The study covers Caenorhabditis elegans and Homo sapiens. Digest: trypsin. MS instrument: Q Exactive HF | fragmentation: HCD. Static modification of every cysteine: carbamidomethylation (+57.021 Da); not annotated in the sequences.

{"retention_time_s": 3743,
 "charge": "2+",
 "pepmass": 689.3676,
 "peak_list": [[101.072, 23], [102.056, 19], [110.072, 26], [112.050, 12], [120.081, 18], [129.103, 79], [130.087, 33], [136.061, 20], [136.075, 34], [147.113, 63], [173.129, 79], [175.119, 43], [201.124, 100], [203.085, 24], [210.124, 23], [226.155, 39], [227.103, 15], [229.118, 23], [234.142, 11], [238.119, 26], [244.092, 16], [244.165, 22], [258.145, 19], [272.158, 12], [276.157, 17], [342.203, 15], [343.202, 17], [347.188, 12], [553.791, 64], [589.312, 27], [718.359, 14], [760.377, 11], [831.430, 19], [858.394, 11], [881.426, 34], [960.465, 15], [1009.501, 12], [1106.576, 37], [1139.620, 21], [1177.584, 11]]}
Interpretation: SLAPKYEELAEK
Match probability: 0.99
PTMs: none; Backbone bonds with an ion: 9 of 11; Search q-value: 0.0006; Source protein: Protein disulfide-isomerase (pdi-3, G5ED07); Protein positions: 397-408; Taxon: Caenorhabditis elegans; Neutral mass: 1376.721 Da; Stretches of unproven order: S1-L2, E8-L9
Peaks accounted for: 201.12: b2; 129.10: y1-H2O; 173.13: a2; 553.79: y9++; 147.11: y1; 226.16: int(PK); 1106.58: y9; 136.08: immonium Y; 881.43: y7; 130.09: y1-NH3; 589.31: y5; 244.17: a3; 102.06: immonium E; 258.15: y2-H2O; 276.16: y2; 718.36: y6; 272.16: b3; 347.19: y3; 1009.50: y8